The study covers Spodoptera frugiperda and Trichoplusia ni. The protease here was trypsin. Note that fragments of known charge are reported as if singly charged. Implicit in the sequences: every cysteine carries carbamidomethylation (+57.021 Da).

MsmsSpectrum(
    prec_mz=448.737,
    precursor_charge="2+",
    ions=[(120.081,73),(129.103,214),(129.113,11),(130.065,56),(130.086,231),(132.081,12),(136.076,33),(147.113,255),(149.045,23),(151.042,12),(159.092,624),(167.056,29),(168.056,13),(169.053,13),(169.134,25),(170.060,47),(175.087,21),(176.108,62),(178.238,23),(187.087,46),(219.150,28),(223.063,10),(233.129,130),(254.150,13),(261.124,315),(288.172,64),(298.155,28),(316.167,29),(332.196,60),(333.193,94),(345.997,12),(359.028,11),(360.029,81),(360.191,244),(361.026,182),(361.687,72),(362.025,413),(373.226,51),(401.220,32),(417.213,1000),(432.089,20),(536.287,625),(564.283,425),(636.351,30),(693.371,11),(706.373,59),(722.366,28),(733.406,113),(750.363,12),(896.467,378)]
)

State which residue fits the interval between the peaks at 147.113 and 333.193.
The gap is 186.080, which matches tryptophan (W), residue mass 186.079.

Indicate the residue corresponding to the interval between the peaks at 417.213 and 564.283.
Between the peaks lies a gap of 147.070, matching phenylalanine (F), for which the residue mass is 147.068.

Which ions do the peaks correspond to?
120.081: Imm-F, 129.103: y(1)-18, 130.086: y(1)-17, 136.076: Imm-Y, 147.113: y(1), 159.092: Imm-W, 233.129: a(2), 254.150: int PVG, 261.124: b(2), 316.167: y(2)-17, 332.196: a(3), 333.193: y(2), 360.191: b(3), 401.220: int PVGF, 417.213: b(4), 536.287: a(5), 564.283: b(5), 636.351: y(5), 722.366: a(6), 733.406: y(6), 750.363: b(6), 896.467: p

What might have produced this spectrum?
YPVGFWK (confidence 0.95)

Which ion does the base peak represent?
The annotation at m/z 417.213 is b(4), which stands for the first 4 residues (YPVG), charge 1+.